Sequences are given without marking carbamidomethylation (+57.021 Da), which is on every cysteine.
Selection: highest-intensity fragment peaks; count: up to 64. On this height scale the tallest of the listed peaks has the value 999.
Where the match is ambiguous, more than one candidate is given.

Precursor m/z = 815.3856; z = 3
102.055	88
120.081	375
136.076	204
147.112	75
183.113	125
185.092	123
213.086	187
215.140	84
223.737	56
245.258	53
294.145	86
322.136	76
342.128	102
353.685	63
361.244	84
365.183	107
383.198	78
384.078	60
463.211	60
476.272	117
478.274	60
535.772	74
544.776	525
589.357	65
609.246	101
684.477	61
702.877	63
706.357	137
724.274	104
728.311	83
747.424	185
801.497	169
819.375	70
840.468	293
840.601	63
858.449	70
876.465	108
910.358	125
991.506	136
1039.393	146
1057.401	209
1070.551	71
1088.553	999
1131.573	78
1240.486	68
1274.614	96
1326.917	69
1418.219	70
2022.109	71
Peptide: TGYTGEDGFEISVPDESALDLTK
Confidence: near certain, 99%
Calculated monoisotopic mass: 2443.1278 Da; Precursor error: +2.9 ppm; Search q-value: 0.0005; Observed mass: 2443.135 Da
Peak assignments: {"imm E": 102.055, "imm F": 120.081, "imm Y": 136.076, "y(1)+": 147.112, "internal-PD-CO": 185.092, "internal-PD": 213.086, "internal-LT": 215.140, "a(3)+": 294.145, "b(3)+": 322.136, "internal-PDE": 342.128, "y(3)+": 361.244, "y(4)+": 476.272, "y(10)-H2O++": 535.772, "y(10)++": 544.776, "y(5)+": 589.357, "b(6)+": 609.246, "b(7)+": 724.274, "y(7)+": 747.424, "y(8)-H2O+": 858.449, "y(8)+": 876.465, "b(9)-H2O+": 910.358, "y(9)+": 991.506, "b(10)-H2O+": 1039.393, "b(10)+": 1057.401, "y(10)-H2O+": 1070.551, "y(10)+": 1088.553}

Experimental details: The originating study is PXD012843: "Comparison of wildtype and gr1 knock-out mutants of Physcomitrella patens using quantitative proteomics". Organism of origin: Physcomitrium patens. Experimental condition: material: protonema; treatment: low light; mixed genotypes: wild type background (plastid roGFP2 sensor line) and gr1 knockout. Protease used: trypsin. Acquired on Q Exactive with HCD.